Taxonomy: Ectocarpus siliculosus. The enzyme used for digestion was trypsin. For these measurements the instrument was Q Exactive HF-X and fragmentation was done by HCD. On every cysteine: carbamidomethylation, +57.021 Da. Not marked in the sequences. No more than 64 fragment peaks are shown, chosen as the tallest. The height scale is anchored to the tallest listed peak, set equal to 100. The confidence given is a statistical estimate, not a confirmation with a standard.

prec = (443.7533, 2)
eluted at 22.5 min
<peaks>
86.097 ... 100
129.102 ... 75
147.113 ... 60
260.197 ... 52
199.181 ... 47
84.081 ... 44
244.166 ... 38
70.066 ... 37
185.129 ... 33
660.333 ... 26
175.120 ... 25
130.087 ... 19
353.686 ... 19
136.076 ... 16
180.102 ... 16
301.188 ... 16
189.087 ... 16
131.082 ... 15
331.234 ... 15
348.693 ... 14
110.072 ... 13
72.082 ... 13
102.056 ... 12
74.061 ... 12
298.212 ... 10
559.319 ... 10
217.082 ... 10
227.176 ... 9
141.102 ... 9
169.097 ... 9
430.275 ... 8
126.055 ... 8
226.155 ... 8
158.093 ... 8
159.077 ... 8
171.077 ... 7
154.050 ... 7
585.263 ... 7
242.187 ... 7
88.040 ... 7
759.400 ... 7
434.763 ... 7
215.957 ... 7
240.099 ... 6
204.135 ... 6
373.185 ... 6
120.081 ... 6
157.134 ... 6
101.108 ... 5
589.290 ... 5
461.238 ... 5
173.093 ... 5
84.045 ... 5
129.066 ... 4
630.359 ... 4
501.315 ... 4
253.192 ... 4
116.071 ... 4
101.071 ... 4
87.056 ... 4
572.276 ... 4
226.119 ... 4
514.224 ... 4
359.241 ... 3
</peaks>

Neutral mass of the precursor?
885.492 Da = 2 × (m/z − 1.00728).

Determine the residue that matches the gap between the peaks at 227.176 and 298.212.
Gap: 71.036 | Match: alanine (A) | Residue mass: 71.037

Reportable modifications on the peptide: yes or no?
No, none.

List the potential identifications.
LIAQENAK - 98%

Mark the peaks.
147.113	y1
461.238	y4
589.290	y5
660.333	y6
227.176	b2
298.212	b3
129.102	y1-H2O
130.087	y1-NH3
572.276	y5-NH3
199.181	a2
84.045	immonium E-H2O
84.081	immonium K-NH3
86.097	immonium L/I
87.056	immonium N
101.071	immonium Q
101.108	immonium K
102.056	immonium E

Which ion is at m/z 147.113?
It is y1 at m/z 147.113: the last residue (K), charge 1+.